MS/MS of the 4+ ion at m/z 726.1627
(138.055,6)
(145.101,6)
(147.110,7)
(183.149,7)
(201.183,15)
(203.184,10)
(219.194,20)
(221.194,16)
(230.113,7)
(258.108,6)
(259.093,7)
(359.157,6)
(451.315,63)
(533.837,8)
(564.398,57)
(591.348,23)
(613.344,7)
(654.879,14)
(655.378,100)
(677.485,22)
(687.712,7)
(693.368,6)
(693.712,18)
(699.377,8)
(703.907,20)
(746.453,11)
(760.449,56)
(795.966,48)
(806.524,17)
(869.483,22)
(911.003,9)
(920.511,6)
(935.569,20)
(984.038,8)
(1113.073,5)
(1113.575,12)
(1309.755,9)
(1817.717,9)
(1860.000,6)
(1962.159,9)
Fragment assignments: y1 (451.315), y2 (564.398), y3 (677.485), y4 (806.524), y5 (935.569), b4++ (533.837), b5++ (591.348), b6 (1309.755), b6++ (655.378), b7++ (703.907), b8++ (760.449), b9++ (795.966), b10++ (869.483), b12++ (984.038), b14++ (1113.073), b11-H2O++ (911.003), internal-TQ (230.113), internal-QE (258.108), internal-EE (259.093), internal-TQE (359.157), b14++ isotope (1113.575)
Suggested sequence: [+304.2054]-IK[+304.2054]TDDQPIAM[+15.9949]TQEELLK[+304.2054] 0.99
Modifications: an iTRAQ 8-plex tag on the N-terminus, an iTRAQ 8-plex tag on K2, oxidation on M10 and an iTRAQ 8-plex tag on K17
Chemical formula: C106[13C]21H217N30[15N]3O40S
Intensity explained: 74%
Order taken from the database: I1-D4, T11-Q12

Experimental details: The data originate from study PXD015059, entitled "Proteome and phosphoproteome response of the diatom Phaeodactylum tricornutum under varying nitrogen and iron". Sample origin: Phaeodactylum tricornutum. Recorded for this sample: material: cells; fraction: fraction 2. The mass spectrometer was LTQ Orbitrap Velos.